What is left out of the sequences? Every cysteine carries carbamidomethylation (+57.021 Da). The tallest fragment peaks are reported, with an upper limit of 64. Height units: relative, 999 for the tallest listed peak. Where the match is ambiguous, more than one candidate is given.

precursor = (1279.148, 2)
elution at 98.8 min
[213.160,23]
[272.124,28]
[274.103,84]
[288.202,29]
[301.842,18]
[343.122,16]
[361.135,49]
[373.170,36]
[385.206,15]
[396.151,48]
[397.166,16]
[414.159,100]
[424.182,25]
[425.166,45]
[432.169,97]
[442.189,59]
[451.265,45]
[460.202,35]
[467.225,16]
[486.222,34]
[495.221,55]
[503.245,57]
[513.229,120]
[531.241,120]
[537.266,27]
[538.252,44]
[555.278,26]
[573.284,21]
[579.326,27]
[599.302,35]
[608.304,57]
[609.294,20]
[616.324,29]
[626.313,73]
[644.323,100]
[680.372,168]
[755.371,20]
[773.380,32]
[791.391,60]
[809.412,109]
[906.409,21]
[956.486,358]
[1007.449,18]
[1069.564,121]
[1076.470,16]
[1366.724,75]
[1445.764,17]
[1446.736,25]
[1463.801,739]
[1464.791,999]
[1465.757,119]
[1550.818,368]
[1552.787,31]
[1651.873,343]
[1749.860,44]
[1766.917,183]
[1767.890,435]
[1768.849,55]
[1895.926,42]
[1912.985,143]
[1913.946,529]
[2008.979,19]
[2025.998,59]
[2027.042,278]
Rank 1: ASTGDVLFDTSPSPLIFETQYLR 99%
Chemical formula: C116H177N27O38
Backbone bonds with an ion: 15 of 22
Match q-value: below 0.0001
Protein: alpha-glucosidase (SMACR_08660, A0A8S8ZKC9)
Location: 121-143
Taxon: Sordaria macrospora
Order taken from the database: A1-D5, S13-L15, L22-R23
Fragment ions:
288.202  y2
451.265  y3
579.326  y4
680.372  y5
809.412  y6
956.486  y7
1069.564  y8
1366.724  y11
1463.801  y12
1550.818  y13
1651.873  y14
1766.917  y15
1913.946  y16
2027.042  y17
432.169  b5
531.241  b6
644.323  b7
791.391  b8
906.409  b9
1007.449  b10
1445.764  y12-H2O
1446.736  y12-NH3
1749.860  y15-NH3
1895.926  y16-H2O
414.159  b5-H2O
513.229  b6-H2O
626.313  b7-H2O
773.380  b8-H2O
1076.470  b11-H2O
503.245  a6
616.324  a7
213.160  int. VL
272.124  int. GDV
274.103  int. TGD
361.135  int. STGD
373.170  int. TGDV
385.206  int. GDVL

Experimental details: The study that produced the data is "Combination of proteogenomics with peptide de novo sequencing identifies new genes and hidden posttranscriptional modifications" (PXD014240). Taxon: Sordaria macrospora. Conditions of this sample: strain: R19027 (wild type); genotype: wild type; genome: PRJNA391581; material: mycelium; time: 7 days; medium: BMM liquid medium; method: trypsin digestion, pH 8. The protease here was trypsin.